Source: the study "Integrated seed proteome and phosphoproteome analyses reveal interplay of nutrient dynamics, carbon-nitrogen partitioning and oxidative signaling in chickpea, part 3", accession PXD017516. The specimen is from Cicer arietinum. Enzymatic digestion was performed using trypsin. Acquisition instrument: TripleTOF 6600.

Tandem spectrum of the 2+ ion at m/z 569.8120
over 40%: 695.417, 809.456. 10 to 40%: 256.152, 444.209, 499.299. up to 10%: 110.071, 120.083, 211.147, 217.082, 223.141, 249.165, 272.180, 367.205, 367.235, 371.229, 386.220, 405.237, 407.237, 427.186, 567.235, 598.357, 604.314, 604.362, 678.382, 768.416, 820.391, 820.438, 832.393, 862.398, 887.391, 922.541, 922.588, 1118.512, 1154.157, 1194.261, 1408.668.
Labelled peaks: y3+ +NPR = 386.220; y4+ +L = 499.299; y5+ +V = 598.357; y6+ +P = 695.417; y7+ +N = 809.456; y7++ = 405.237; y8+ +I = 922.541; b2+ +SE = 217.082; b4+ +IN = 444.209; y6-NH3+ = 678.382; b4-NH3+ = 427.186
Peptide: SEINPVLNPR (0.99)
Modifications: none | Chemical formula: C49H83N15O16 | Protein's organism: Cicer arietinum